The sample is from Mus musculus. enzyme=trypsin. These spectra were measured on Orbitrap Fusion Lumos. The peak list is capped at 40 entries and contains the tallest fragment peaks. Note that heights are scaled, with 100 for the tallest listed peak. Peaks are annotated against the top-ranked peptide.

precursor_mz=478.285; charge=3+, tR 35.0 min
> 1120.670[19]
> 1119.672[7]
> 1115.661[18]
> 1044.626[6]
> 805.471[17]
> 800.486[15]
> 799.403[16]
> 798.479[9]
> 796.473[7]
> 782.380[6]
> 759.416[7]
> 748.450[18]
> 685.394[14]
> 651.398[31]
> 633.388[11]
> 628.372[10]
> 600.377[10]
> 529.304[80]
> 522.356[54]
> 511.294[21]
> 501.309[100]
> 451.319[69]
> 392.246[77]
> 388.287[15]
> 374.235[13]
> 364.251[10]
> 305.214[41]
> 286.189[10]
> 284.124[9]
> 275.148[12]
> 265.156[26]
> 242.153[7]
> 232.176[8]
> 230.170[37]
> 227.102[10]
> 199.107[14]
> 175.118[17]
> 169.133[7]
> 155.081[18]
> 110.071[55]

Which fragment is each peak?
mz,ion
501.309,a2
529.304,b2
392.246,b1
451.319,y1
110.071,Imm-H
522.356,y2
305.214,whole tag
651.398,y3
265.156,b2^2+
511.294,b2-H2O
155.081,GP internal
748.450,y4
805.471,y5
199.107,PE-CO internal
685.394,b4
633.388,y3-H2O
227.102,PE internal
364.251,a1
600.377,a3
628.372,b3
284.124,GPE internal

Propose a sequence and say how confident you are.
(+304.21)-SHVGPEAK(+304.21) (confidence 99%)

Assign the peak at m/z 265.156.
The signal at m/z 265.156 corresponds to b2^2+, namely the first 2 residues (SH), charge 2+.

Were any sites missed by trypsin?
The peptide contains none.

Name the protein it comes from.
Kelch domain-containing protein 4 (Klhdc4, Q921I2), residues 549 to 556.